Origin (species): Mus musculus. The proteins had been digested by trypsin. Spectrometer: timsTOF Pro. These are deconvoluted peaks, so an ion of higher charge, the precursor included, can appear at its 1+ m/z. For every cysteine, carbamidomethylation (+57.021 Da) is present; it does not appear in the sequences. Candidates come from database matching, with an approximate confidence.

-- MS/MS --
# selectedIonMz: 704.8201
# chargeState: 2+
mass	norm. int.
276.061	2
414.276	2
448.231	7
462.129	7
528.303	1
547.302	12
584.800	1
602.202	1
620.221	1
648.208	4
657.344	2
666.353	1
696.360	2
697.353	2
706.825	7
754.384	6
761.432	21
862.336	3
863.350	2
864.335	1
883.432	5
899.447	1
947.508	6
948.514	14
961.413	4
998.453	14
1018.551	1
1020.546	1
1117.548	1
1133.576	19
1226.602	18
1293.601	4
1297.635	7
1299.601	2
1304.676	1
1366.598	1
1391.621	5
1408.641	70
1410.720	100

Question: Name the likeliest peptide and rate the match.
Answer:
#1 DCDAWK[hydroxyisobutyryl]VCLR [0.90]

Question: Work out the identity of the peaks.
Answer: 1408.641 (precursor) | 761.432 (y5) | 1133.576 (y8) | 547.302 (y4) | 448.231 (y3) | 462.129 (b4) | 947.508 (y6) | 961.413 (b7) | 648.208 (b5) | 1293.601 (y9) | 862.336 (b6) | 276.061 (b2) | 1018.551 (y7)

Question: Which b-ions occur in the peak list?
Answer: b2, b4, b5, b6 and b7.

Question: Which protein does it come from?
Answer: Ornithine aminotransferase, mitochondrial (Oat, P29758), residues 387 to 396.

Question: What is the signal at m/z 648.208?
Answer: m/z 648.208 = b5; the first 5 residues (DCDAW), charge 1+.